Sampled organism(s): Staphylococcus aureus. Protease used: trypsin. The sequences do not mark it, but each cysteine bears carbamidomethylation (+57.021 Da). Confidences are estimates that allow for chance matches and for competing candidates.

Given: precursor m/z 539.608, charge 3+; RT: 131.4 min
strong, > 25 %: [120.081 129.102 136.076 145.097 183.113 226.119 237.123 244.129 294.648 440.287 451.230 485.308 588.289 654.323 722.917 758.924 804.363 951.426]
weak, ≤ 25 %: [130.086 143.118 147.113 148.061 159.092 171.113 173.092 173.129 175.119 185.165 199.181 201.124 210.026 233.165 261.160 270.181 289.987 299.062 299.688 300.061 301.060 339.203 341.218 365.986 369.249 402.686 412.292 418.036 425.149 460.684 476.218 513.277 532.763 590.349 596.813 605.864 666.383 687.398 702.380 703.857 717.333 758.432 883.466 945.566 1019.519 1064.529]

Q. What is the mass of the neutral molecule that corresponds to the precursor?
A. The value is 1615.802 Da, the product of (m/z − 1.00728) and 3.

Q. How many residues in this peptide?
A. Residues: 13.

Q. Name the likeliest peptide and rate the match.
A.
  [Gln->pyro-Glu]-QVVDKLFSEHFER [0.99]

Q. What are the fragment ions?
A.
m/z 120.081: immonium F
m/z 175.119: y1
m/z 183.113: a2
m/z 226.119: y3++
m/z 294.648: y4++
m/z 402.686: y6++
m/z 451.230: y3
m/z 476.218: y7++
m/z 532.763: y8++
m/z 588.289: y4
m/z 596.813: y9++
m/z 654.323: y10++
m/z 666.383: b6
m/z 703.857: y11++
m/z 717.333: y5
m/z 804.363: y6
m/z 951.426: y7

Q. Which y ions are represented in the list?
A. y1, y3, y4, y5, y6, y7, y8, y9, y10 and y11.

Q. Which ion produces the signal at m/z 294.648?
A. Ion y4++ is the peak at m/z 294.648: the last 4 residues (HFER), charge 2+.

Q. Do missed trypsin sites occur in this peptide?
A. 1, on the C-terminal side of K5.

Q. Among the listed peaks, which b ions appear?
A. b6.